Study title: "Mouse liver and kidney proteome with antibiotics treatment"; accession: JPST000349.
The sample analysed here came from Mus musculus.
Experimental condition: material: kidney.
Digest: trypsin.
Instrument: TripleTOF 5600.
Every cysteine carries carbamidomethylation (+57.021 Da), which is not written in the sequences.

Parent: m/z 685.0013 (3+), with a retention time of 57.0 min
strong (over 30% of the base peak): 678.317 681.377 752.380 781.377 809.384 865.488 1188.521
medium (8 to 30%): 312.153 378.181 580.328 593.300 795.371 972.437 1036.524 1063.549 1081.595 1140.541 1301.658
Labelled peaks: y(6) at 752.380, y(7) at 865.488, b(7) at 809.384, b(8) at 972.437, b(10) at 1188.521, y(9)-18 at 1063.549, b(12)-17(2+) at 678.317
Suggested sequence: RGFPGYMYTDLATIYER
Chance of being right: 90%
Mods: none
Formula: C94H137N23O27S
Precursor error: +2.2 ppm
Explained intensity: 56%
Measured neutral mass: 2051.982 Da
Order not fixed by the main ion series: R1-M7, T9-D10, A12-R17